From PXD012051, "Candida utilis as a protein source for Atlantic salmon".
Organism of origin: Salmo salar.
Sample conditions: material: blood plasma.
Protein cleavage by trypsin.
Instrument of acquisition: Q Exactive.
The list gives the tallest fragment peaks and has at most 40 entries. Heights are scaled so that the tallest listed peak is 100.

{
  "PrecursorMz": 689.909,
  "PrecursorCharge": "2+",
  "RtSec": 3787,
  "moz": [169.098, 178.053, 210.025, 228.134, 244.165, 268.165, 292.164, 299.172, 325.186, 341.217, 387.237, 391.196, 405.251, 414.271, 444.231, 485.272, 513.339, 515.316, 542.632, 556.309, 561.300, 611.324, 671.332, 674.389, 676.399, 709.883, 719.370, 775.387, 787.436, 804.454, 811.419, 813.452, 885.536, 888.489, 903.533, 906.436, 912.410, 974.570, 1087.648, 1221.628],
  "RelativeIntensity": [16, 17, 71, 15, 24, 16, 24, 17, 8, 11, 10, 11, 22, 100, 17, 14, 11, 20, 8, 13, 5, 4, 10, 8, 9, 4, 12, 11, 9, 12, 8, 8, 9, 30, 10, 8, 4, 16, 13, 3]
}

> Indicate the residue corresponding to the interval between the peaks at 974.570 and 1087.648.
With a residue mass of 113.084, leucine or isoleucine (L/I) matches the gap of 113.078.

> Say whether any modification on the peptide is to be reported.
No reportable modification.

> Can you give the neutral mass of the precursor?
1377.803 Da = 2 × (m/z − 1.00728).

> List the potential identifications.
1) YKLAVQYVPAVK (99%)

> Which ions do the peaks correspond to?
internal VPA (268.17), b2 (292.16), internal AVQ (299.17), b3-H2O (387.24), internal VQY (391.20), b3 (405.25), y4 (414.27), y5 (513.34), y6 (676.40), y7-NH3 (787.44), y7 (804.45), y8 (903.53), y9 (974.57), y10 (1087.65)

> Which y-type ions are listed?
y4, y5, y6, y7, y8, y9 and y10.

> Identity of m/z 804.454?
m/z 804.454 = y7; the last 7 residues (QYVPAVK), charge 1+.

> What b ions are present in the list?
b2 and b3.

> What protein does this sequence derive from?
Plasma protease C1 inhibitor isoform X1 (LOC106609962, A0ABM3F5N5), residues 443 to 454.